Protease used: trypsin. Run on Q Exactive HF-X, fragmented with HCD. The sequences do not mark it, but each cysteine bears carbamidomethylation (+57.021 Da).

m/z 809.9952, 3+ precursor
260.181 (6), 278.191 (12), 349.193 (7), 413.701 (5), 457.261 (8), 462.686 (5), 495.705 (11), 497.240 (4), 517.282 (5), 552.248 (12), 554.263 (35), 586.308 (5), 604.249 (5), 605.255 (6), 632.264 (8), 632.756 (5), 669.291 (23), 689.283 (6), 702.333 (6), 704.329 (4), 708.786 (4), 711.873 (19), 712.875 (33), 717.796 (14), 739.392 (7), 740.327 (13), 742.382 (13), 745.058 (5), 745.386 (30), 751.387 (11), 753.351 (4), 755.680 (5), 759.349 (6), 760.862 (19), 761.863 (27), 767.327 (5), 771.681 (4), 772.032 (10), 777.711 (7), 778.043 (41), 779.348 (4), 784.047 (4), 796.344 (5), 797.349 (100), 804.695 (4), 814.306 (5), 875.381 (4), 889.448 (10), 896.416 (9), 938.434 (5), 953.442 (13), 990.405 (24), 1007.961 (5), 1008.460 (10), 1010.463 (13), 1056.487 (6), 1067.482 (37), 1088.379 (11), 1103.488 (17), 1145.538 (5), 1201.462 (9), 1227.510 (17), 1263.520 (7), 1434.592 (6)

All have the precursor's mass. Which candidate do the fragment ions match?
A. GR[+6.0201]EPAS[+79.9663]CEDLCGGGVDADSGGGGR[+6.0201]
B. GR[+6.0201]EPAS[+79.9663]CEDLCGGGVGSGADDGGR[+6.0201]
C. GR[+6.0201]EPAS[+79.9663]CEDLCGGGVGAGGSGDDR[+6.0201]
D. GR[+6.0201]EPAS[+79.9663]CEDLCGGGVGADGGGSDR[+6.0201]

Pick D, GR[+6.0201]EPAS[+79.9663]CEDLCGGGVGADGGGSDR[+6.0201].

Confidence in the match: very strong, 99%
Peak identities: 497.240: y5, 554.263: y6, 669.291: y7, 740.327: y8, 797.349: y9, 896.416: y10, 953.442: y11, 1010.463: y12, 1067.482: y13, 1227.510: y14, 349.193: b3, 517.282: b5, 1088.379: b9, 1201.462: b10, 605.255: y14-H2O++, 586.308: b6-H3PO4, 875.381: b8-H3PO4, 990.405: b9-H3PO4, 495.705: b9-H3PO4++, 1103.488: b10-H3PO4, 552.248: b10-H3PO4++, 1263.520: b11-H3PO4, 632.264: b11-H3PO4++, 689.283: b13-H3PO4++, 1434.592: b14-H3PO4, 717.796: b14-H3PO4++, 767.327: b15-H3PO4++